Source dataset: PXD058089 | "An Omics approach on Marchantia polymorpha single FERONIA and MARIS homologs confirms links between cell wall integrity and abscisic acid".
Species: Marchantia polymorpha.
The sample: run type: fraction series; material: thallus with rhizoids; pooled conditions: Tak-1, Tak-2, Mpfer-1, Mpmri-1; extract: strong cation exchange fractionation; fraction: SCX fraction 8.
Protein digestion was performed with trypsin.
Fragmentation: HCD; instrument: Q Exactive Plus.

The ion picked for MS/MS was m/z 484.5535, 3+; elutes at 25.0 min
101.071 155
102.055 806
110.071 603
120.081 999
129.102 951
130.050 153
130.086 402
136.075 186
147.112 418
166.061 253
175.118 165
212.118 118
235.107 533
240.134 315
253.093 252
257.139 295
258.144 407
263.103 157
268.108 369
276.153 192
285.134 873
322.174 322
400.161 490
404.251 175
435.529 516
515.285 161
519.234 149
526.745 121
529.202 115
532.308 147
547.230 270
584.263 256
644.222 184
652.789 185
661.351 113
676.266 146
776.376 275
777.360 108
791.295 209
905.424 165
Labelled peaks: y1+ = 147.112; y2+ = 276.153; y3+ = 404.251; y4+ = 532.308; y5+ = 661.351; y6+ = 776.376; y7+ = 905.424; y8++ = 526.745; y9++ = 584.263; y10++ = 652.789; y10+++ = 435.529; b2+ = 285.134; b3+ = 400.161; b4+ = 547.230; b5+ = 676.266; b6+ = 791.295; y1-H2O+ = 129.102; y1-NH3+ = 130.086; y2-H2O+ = 258.144; y4-NH3+ = 515.285; y5-H2O++ = 322.174; a2+ = 257.139; a4+ = 519.234; int DF-CO = 235.107; int HD = 253.093; int DF = 263.103; int HDFE = 529.202; Q immonium = 101.071; E immonium = 102.055; H immonium = 110.071; F immonium = 120.081
Interpretation: FHDFEDEQKEK, 0.99
Formula: C64H90N16O23
Theoretical neutral mass: 1450.6365 Da
Precursor mass error: +1.5 ppm
Matched intensity: 85%
Bonds covered: 10 of 10
Precursor neutral mass: 1450.639 Da
Order taken from the database: none